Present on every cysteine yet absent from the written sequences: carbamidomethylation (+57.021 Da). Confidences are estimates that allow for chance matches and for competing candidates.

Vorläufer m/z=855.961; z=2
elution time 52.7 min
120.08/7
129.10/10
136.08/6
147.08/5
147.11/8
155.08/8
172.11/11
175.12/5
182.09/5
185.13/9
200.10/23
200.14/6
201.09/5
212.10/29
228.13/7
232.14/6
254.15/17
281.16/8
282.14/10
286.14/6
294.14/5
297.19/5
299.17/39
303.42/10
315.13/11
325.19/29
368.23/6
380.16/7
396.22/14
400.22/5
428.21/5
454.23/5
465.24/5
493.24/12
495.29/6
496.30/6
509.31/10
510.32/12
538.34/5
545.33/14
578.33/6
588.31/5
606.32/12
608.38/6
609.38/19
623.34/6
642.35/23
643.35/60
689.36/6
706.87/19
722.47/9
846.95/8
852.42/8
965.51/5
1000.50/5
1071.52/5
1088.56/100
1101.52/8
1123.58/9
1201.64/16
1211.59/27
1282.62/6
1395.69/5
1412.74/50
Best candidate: QAVPNLPNSSVENTLK - 90%
Intensity explained: 50%; Backbone bonds with an ion: 6 of 15; Observed mass: 1709.907 Da; Stretches of unproven order: Q1-A2, P7-L15
Annotation:
mz,ion
1088.56,y10
1412.74,y13
299.17,b3
212.10,int(PN)
325.19,int(PNL)
200.10,b2
706.87,y13++
1201.64,y11
396.22,b4
606.32,b6-NH3
493.24,b5-NH3
172.11,a2
282.14,b3-NH3
129.10,y1-H2O
281.16,b3-H2O
846.95,precursor-H2O++
147.11,y1
228.13,int(NL)
200.14,int(NL-CO)
182.09,b2-H2O
Probable co-eluting peptide: AENLAPDYQYPSITK (2+, m/z 855.43): b2 201.09, b3 315.13, b4 428.21, y5 545.33, y10 1211.59

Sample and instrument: The peptides come from proteins digested with trypsin. Ions fragmented via HCD.